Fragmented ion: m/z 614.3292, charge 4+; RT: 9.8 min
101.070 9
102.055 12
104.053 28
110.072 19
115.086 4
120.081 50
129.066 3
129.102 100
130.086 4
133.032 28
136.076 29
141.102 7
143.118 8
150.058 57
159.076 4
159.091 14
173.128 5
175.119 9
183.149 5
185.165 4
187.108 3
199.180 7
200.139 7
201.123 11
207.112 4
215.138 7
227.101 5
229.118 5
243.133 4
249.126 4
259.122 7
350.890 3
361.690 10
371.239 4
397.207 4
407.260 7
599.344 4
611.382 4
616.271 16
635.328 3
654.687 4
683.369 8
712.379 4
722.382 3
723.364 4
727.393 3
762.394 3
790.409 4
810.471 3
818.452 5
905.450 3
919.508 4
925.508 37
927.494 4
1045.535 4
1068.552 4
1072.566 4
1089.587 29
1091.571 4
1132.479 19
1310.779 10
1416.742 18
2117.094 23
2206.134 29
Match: LVREIAQDFKTDLRFQSSAVM
Estimated probability: 90%
Modified residues: none | Elemental formula: C108H176N30O33S | Bonds covered: 9 of 20 | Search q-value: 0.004 | Order taken from the database: L1-I5, A6-Q7, K10-D12, L13-S17
Annotated peaks:
150.058: y1
120.081: immonium F
925.508: b8
2206.134: b19
104.053: immonium M
2117.094: b18-H2O
1416.742: b12
102.055: immonium E
101.070: immonium Q
683.369: b17+++
712.379: b18+++
249.126: y2
1072.566: b9
185.165: a2
611.382: b5
810.471: b7

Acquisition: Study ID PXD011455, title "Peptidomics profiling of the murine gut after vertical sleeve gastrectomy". Sample organism: Mus musculus. Recorded for this sample: extract: 80% acetonitrile supernatant, HLB solid phase extraction, reduced and alkylated peptides. No enzymatic digestion preceded the measurement of these peptides. The spectra were recorded on Q Exactive.